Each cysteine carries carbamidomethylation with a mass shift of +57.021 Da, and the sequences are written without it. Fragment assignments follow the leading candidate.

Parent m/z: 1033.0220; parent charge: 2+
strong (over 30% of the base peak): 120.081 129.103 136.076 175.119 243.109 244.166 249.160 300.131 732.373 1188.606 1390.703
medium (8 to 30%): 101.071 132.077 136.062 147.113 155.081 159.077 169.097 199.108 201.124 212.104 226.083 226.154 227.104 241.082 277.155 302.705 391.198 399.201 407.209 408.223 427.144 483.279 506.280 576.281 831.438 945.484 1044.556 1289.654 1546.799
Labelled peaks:
| m/z | ion |
|---|---|
| 175.12 | y1 |
| 407.21 | y3 |
| 506.28 | y4 |
| 732.37 | y6 |
| 831.44 | y7 |
| 945.48 | y8 |
| 1044.56 | y9 |
| 1188.61 | y11 |
| 1289.65 | y12 |
| 1390.70 | y13 |
| 1546.80 | y15 |
| 277.16 | b2 |
| 391.20 | b3 |
| 576.28 | b5 |
| 249.16 | a2 |
| 159.08 | TG internal |
| 199.11 | PE-28 internal |
| 201.12 | VT internal |
| 227.10 | PE internal |
| 243.11 | NQ internal |
| 300.13 | NQG internal |
| 399.20 | NQGV internal |
| 101.07 | imm. Q |
| 136.08 | imm. Y |
Proposed sequence: YINQGVTTGSVNVPEVTMR
Probability: 99%
Next best: n/a
Calculated monoisotopic mass: 2064.0310 Da | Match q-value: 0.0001 | Precursor neutral mass: 2064.029 Da | Order not fixed by the main ion series: Y1-I2, G9-S10, P14-E15, T17-M18

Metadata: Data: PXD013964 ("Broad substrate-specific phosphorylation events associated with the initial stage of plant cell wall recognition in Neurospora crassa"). The sample was taken from Neurospora crassa. Proteins were digested with trypsin. Spectra were acquired on Q Exactive.